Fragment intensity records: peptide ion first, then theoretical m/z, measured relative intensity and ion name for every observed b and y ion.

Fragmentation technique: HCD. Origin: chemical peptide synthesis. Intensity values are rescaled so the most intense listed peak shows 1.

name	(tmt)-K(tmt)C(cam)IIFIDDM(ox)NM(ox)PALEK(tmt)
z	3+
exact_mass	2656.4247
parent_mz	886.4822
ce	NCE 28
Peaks
786.492;1.00 = y5, 862.959;0.39 = b10++, 936.477;0.38 = b11++
674.907;0.33 = b7++, 732.420;0.33 = b8++, 560.851;0.25 = b5++
617.393;0.25 = b6++, 505.318;0.23 = y2, 487.317;0.22 = b4++
618.402;0.20 = y3, 376.276;0.19 = y1, 393.750;0.18 = y5++
805.938;0.13 = b9++, 689.440;0.09 = y4, 430.775;0.08 = b3++
467.267;0.06 = y6++, 973.627;0.05 = b4, 933.528;0.04 = y6
1020.522;0.04 = b13++, 524.289;0.03 = y7++, 860.543;0.03 = b3
1047.571;0.03 = y7, 1120.695;0.03 = b5, 1233.779;0.03 = b6
587.428;0.02 = b1, 597.807;0.02 = y8++, 1077.064;0.02 = b14++
1141.585;0.02 = b15++, 1348.806;0.02 = b7, 1463.833;0.02 = b8
374.233;0.01 = b2++, 655.320;0.01 = y9++, 712.834;0.01 = y10++
1194.606;0.01 = y8, 1309.633;0.01 = y9, 1424.660;0.01 = y10

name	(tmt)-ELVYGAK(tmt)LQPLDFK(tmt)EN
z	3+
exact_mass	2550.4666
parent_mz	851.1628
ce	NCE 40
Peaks
359.213;1.00 = b1, 472.297;0.91 = b2, 610.376;0.84 = b7++
571.365;0.76 = b3, 766.430;0.55 = y4, 1091.593;0.51 = y7
730.948;0.49 = b9++, 666.918;0.35 = b8++, 734.429;0.29 = b4
791.450;0.26 = b5, 862.487;0.26 = b6, 881.457;0.19 = y5
619.361;0.18 = y3, 893.529;0.15 = b12++, 991.062;0.09 = y13++
836.016;0.04 = b11++, 133.061;0.03 = y1

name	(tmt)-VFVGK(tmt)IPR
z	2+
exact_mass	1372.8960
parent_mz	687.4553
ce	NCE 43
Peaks
329.239;1.00 = b1, 476.307;0.66 = b2, 272.172;0.49 = y2
175.119;0.43 = y1, 575.375;0.28 = b3, 632.397;0.27 = b4
1045.672;0.16 = y7, 495.331;0.08 = b5++, 799.535;0.08 = y5
385.256;0.05 = y3, 742.514;0.04 = y4, 898.604;0.03 = y6

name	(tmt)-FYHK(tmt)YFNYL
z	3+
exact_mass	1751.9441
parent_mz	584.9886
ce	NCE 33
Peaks
729.900;1.00 = b7++, 517.813;0.92 = b4++, 599.345;0.51 = b5++
672.879;0.34 = b6++, 339.184;0.26 = b3++, 295.165;0.23 = y2
540.302;0.23 = b2, 377.239;0.08 = b1, 811.432;0.08 = b8++
132.102;0.07 = y1, 677.361;0.05 = b3, 409.208;0.02 = y3

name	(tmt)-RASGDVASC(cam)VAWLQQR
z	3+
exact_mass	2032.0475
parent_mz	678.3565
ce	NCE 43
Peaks
358.698;1.00 = b5++, 716.389;0.21 = b5, 801.437;0.18 = y6
175.119;0.14 = y1, 443.751;0.14 = b7++, 544.320;0.13 = y4
730.399;0.13 = y5, 408.232;0.10 = b6++, 431.236;0.08 = y3
487.267;0.08 = b8++, 567.282;0.08 = b9++, 303.178;0.05 = y2
900.505;0.05 = y7, 815.457;0.04 = b6, 386.271;0.03 = b1
616.816;0.03 = b10++, 652.335;0.03 = b11++, 886.494;0.03 = b7
1060.536;0.03 = y8, 1147.568;0.03 = y9, 973.526;0.02 = b8
193.639;0.01 = b1++, 1218.605;0.01 = y10

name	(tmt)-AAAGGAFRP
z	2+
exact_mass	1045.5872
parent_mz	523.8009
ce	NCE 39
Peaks
628.362;1.00 = b6, 557.324;0.66 = b5, 466.269;0.53 = b8++
746.394;0.43 = y8, 301.207;0.36 = b1, 775.430;0.29 = b7
116.071;0.28 = y1, 372.244;0.23 = b2, 443.282;0.21 = b3
604.320;0.15 = y6, 675.357;0.15 = y7, 272.172;0.12 = y2
500.303;0.11 = b4

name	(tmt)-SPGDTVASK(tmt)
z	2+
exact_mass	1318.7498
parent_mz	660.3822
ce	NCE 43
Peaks
317.202;1.00 = b1, 586.303;0.68 = b4, 534.345;0.66 = y3
463.308;0.58 = y2, 1003.562;0.51 = y8, 734.461;0.44 = y5
376.276;0.38 = y1, 633.413;0.24 = y4, 687.351;0.24 = b5
786.419;0.15 = b6, 857.457;0.12 = b7, 906.509;0.11 = y7
849.488;0.07 = y6, 502.285;0.05 = y8++, 944.489;0.05 = b8